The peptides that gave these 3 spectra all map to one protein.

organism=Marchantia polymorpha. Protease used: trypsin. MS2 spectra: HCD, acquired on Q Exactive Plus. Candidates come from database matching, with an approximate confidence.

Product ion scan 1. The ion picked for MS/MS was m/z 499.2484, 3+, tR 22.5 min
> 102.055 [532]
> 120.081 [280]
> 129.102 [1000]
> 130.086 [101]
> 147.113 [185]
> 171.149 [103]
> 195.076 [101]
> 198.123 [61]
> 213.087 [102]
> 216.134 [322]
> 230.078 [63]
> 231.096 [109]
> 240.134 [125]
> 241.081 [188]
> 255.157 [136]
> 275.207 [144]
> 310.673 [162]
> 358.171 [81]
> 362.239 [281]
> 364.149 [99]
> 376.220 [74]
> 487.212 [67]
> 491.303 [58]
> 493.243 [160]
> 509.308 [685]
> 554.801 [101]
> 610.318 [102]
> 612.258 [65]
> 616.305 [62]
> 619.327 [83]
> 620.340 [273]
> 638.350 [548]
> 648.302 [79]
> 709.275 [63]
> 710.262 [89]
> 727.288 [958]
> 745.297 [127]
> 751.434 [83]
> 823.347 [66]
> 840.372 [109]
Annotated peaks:
mz,ion
147.113,y1 +K
275.207,y2 +K
362.239,y3 +S
509.308,y4 +F
255.157,y4++
638.350,y5 +E
751.434,y6 +L
376.220,y6++
554.801,y9++ +KND
619.327,y10++ +E
745.297,b6
129.102,y1-H2O
130.086,y1-NH3
620.340,y5-H2O
310.673,y5-H2O++
610.318,y10-H2O++
241.081,b2-H2O
612.258,b5-H2O
727.288,b6-H2O
364.149,b6-H2O++
840.372,b7-H2O
102.055,a1
231.096,a2
493.243,precursor-H2O+++
198.123,internal SK-H2O
216.134,internal SK
230.078,internal ND
358.171,internal KND
487.212,internal EKND
120.081,imm F
Suggested sequence: EEEKNDLEFSKK [very high]

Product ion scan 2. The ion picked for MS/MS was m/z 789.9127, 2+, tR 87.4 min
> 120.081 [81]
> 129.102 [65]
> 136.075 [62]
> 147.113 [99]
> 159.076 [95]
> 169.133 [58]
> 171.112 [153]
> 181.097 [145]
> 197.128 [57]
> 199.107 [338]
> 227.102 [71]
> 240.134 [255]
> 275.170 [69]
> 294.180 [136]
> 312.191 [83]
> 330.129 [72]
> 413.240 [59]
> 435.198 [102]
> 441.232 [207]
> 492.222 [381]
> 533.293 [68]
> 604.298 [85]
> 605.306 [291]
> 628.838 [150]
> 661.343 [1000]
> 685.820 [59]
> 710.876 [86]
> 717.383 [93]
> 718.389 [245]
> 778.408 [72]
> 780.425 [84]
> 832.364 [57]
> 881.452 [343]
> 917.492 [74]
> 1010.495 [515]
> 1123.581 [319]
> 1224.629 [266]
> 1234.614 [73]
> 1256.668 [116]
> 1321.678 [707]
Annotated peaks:
mz,ion
147.113,y1 +K
275.170,y3 +GA
435.198,y4 +C[Carbamidomethyl]
492.222,y5 +G
605.306,y6 +L
718.389,y7 +L
881.452,y8 +Y
441.232,y8++
1010.495,y9 +E
1123.581,y10 +I
1224.629,y11 +T
1321.678,y12 +P
661.343,y12++
710.876,y13++ +V
159.076,b2 +AS
129.102,y1-H2O
604.298,y11-NH3++
240.134,b3-H2O
169.133,internal VP-CO
171.112,internal LG
181.097,internal PT-H2O
197.128,internal VP
199.107,internal PT
294.180,internal PTI-H2O
312.191,internal PTI
717.383,internal PTIEYL
136.075,imm Y
Suggested sequence: ASVPTIEYLLGC[Carbamidomethyl]GAK [very high]

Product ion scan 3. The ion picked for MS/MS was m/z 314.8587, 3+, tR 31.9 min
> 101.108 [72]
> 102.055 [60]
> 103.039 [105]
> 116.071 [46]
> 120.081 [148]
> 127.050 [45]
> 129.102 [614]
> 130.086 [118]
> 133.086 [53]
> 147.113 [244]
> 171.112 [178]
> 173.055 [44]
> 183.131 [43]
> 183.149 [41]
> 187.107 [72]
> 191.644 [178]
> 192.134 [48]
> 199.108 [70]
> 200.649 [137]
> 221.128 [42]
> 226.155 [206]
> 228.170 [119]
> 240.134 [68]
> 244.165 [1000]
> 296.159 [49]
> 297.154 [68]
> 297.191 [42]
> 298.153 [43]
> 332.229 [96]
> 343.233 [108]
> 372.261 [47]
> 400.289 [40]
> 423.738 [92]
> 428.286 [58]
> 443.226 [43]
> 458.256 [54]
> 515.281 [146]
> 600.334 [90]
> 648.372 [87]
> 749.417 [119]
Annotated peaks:
mz,ion
147.113,y1 +K
244.165,y2 +P
343.233,y3 +V
458.256,y4 +D
515.281,y5 +G
228.170,b2 +KV
428.286,b4 +SI
600.334,b6 +GD
129.102,y1-H2O
130.086,y1-NH3
226.155,y2-H2O
297.191,b3-H2O
101.108,a1
400.289,a4
171.112,internal IG
173.055,internal GD
187.107,internal VS
Suggested sequence: KVSIGDVPK [very high]

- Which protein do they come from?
  Phosphoglycerate kinase (AXG93_1543s1030, A0A176VXE6).

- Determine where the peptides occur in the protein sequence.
  KVSIGDVPK (100-108), ASVPTIEYLLGCGAK (140-154), EEEKNDLEFSKK (223-234).

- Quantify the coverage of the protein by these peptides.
  36 of 502 amino acid residues (7%).